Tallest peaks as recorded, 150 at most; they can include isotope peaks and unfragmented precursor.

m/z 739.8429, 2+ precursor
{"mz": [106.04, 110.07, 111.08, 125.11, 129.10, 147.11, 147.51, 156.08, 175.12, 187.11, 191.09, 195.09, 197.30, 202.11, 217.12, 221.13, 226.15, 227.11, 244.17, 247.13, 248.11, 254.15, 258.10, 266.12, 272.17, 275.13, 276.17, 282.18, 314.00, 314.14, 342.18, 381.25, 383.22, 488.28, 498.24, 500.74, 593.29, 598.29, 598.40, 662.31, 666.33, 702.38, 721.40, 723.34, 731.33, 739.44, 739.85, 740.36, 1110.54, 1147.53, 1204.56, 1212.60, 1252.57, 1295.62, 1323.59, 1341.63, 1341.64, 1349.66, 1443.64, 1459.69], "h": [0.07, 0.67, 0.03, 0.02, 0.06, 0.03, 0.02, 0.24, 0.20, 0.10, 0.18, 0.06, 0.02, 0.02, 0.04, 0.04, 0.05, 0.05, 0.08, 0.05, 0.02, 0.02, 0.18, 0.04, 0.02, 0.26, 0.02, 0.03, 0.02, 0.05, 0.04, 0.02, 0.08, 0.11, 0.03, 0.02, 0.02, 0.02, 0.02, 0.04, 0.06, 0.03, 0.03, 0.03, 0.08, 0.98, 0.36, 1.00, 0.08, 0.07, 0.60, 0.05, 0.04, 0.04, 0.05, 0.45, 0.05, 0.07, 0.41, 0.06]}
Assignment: HHGGC[+57.0215]EVVDLAER
Confidence: 0.99
PTMs: carbamidomethylation on C5
Theoretical neutral mass: 1477.6732 Da
Error: -1.3 ppm
Intensity explained: 40%
Bond coverage: 6 of 12
Protein match: Serine hydroxymethyltransferase (glyA2, A0ABY3YZ39)
Position in protein: 97-109
Species: Streptomyces rimosus
Order not shown by the fragments: G4-V7, V8-D9, L10-E12
Ions assigned: 110.07 [immonium H] | 111.08 [immonium H iso1] | 175.12 [y1] | 195.09 [internal HG] | 247.13 [a2] | 275.13 [b2] | 314.14 [b3-H2O] | 488.28 [y4] | 662.31 [y12-H2O++] | 702.38 [y6] | 731.33 [parent-NH3++] | 739.85 [parent++] | 1147.53 [y10] | 1204.56 [y11] | 1341.63 [y12]

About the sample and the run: Sample organism: Streptomyces rimosus subsp. rimosus. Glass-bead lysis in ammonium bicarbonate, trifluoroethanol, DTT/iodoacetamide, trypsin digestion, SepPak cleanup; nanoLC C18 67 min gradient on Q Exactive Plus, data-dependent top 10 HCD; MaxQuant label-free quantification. Sample details: material: cells. Enzyme: trypsin. Peaks come from MaxQuant's processed lists, in which most multiply charged fragments are given as 1+.